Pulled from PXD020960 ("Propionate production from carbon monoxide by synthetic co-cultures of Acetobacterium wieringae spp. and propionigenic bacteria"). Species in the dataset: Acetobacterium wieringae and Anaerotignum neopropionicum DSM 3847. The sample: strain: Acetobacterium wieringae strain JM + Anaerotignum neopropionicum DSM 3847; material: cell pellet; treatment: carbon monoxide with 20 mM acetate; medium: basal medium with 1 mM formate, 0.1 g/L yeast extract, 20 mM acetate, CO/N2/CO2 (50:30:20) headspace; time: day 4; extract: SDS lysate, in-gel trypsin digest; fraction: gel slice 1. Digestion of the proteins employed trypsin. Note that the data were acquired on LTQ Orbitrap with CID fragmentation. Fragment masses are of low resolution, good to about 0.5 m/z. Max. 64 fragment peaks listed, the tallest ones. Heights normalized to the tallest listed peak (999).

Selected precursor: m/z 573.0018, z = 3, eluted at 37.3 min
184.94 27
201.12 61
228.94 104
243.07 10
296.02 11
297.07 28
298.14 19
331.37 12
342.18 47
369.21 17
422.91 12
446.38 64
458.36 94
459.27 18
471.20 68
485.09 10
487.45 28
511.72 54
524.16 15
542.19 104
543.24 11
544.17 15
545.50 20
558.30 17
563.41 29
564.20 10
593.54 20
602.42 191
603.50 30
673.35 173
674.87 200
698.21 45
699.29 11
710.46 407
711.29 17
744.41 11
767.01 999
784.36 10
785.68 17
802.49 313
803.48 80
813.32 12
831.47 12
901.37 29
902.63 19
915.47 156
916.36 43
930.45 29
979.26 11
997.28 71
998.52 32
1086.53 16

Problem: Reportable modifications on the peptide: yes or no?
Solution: The answer is no.

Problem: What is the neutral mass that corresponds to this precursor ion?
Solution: Subtract 1.00728 from the m/z and multiply the result by 3: 1715.984 Da.

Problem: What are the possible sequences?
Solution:
* ALIAYVLENKDQLVK (prob. 0.99)

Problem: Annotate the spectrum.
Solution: y13^2+ at 767.01, y12^2+ at 710.46, y11^2+ at 674.87, y5 at 602.42, y13^3+ at 511.72, y3-17 at 342.18, y5 iso1 at 603.50, y10^2+ at 593.54

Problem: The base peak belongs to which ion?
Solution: m/z 767.01 represents y13^2+, namely the last 13 residues (IAYVLENKDQLVK), charge 2+.

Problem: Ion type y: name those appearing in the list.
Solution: y5, y10, y11, y12 and y13.

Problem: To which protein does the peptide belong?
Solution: Pyruvate:ferredoxin oxidoreductase (nifJ_3, A0A136WEC6, Anaerotignum neopropionicum), residues 946 to 960.